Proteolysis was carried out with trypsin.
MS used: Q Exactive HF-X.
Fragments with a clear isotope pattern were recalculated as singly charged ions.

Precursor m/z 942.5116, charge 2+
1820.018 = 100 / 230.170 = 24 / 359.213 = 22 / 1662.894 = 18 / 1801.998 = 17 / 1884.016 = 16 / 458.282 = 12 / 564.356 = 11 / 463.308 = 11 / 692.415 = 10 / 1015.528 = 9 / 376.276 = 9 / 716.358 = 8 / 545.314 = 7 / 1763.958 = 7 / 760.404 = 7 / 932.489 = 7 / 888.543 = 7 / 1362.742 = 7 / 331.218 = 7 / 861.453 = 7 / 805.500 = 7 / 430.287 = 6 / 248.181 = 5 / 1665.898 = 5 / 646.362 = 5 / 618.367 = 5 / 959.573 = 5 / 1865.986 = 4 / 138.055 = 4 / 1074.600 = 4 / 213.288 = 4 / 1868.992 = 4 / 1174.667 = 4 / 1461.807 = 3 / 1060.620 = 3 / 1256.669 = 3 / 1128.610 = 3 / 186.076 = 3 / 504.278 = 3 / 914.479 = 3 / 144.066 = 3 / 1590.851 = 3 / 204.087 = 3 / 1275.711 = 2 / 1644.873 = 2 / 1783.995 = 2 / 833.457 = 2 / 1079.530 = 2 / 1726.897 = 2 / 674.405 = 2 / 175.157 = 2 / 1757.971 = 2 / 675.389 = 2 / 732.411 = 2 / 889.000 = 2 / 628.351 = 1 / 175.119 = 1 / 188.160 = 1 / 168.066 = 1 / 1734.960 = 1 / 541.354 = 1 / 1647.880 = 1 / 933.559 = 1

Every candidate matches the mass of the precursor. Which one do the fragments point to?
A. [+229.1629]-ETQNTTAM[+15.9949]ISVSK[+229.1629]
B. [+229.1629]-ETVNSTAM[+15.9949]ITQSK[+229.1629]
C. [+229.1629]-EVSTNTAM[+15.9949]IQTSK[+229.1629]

C ([+229.1629]-EVSTNTAM[+15.9949]IQTSK[+229.1629]). How many b and y ions match? 3 for A, 9 for B and 13 for C.

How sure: 99%
Labelled peaks: 230.170 = cleaved tag, 331.218 = a1, 359.213 = b1, 376.276 = y1, 430.287 = a2, 458.282 = b2, 463.308 = y2, 545.314 = b3, 564.356 = y3, 618.367 = a4, 628.351 = b4-H2O, 646.362 = b4, 674.405 = y4-H2O, 675.389 = y4-NH3, 692.415 = y4, 732.411 = a5, 760.404 = b5, 805.500 = y5, 833.457 = a6, 861.453 = b6, 914.479 = b7-H2O, 932.489 = b7, 959.573 = y7-CH4SO, 1015.528 = b8-CH4SO, 1060.620 = y8-CH4SO, 1079.530 = b8, 1128.610 = b9-CH4SO, 1174.667 = y9-CH4SO, 1256.669 = b10-CH4SO, 1275.711 = y10-CH4SO, 1362.742 = y11-CH4SO, 1461.807 = y12-CH4SO, 1884.016 = parent